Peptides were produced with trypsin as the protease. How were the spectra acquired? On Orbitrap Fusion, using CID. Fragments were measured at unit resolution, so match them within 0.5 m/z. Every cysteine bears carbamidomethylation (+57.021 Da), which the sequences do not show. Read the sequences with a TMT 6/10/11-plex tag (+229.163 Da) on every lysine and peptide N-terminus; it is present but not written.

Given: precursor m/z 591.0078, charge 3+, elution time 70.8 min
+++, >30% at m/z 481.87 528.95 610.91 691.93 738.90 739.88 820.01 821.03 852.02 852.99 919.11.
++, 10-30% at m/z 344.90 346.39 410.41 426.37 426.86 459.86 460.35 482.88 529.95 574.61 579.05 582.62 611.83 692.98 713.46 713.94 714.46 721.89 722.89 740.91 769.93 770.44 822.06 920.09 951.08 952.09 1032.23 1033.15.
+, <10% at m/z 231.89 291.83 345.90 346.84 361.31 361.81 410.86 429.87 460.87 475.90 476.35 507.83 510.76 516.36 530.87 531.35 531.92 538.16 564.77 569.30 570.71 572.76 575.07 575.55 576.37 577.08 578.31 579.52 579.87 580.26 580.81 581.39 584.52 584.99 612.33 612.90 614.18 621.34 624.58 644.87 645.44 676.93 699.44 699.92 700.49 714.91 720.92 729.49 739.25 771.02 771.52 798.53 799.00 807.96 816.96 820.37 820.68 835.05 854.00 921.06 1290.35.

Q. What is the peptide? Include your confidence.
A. ISVYQVLQEHLGR - confident

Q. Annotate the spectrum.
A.
mz,ion
231.89,y2
344.90,y3
481.87,y4
610.91,y5
738.90,y6
852.02,y7
426.37,y7 2+
951.08,y8
475.90,y8 2+
621.34,y10 2+
429.87,b2
528.95,b3
691.93,b4
820.01,b5
919.11,b6
459.86,b6 2+
1032.23,b7
713.46,b10 2+
770.44,b11 2+
799.00,b12 2+
835.05,y7-NH3
584.99,parent-H2O 3+
482.88,y4 M+1
529.95,b3 M+1
611.83,y5 M+1
692.98,b4 M+1
852.99,y7 M+1
920.09,b6 M+1
952.09,y8 M+1
1033.15,b7 M+1

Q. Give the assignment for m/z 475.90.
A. The ion observed at m/z 475.90 is y8 2+. It represents the last 8 residues (VLQEHLGR), charge 2+.

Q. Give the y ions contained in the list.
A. y2, y3, y4, y5, y6, y7, y8 and y10.

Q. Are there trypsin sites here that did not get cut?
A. Missed cleavages: none.